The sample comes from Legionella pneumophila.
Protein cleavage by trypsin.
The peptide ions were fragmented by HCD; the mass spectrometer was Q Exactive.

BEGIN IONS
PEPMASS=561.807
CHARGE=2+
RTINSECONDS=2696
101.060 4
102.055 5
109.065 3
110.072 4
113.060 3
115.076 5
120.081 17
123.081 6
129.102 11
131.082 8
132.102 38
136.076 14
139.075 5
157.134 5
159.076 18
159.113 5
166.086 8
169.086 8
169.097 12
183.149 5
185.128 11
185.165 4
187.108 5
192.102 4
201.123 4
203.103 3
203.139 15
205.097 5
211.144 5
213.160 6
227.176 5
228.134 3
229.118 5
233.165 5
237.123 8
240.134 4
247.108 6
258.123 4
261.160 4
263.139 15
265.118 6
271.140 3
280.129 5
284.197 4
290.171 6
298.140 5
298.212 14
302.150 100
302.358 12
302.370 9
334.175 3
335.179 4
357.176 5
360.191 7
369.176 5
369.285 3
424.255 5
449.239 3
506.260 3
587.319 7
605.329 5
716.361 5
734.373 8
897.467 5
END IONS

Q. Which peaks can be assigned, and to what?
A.
- 132.102: y1
- 203.139: y2
- 290.171: y3
- 265.118: b2
- 449.239: b4
- 506.260: b5
- 605.329: b6
- 734.373: b7
- 185.128: y2-H2O
- 247.108: b2-H2O
- 360.191: b3-H2O
- 587.319: b6-H2O
- 716.361: b7-H2O
- 237.123: a2
- 228.134: AGV internal
- 357.176: AGVE internal
- 102.055: Imm-E
- 136.076: Imm-Y

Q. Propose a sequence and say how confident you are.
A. YTLAGVEVSAL
P(correct): 99%

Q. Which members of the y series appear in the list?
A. y1, y2 and y3.

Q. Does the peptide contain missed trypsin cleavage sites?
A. Zero.

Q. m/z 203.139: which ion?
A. m/z 203.139 is labelled y2, which refers to the last 2 residues (AL), charge 1+.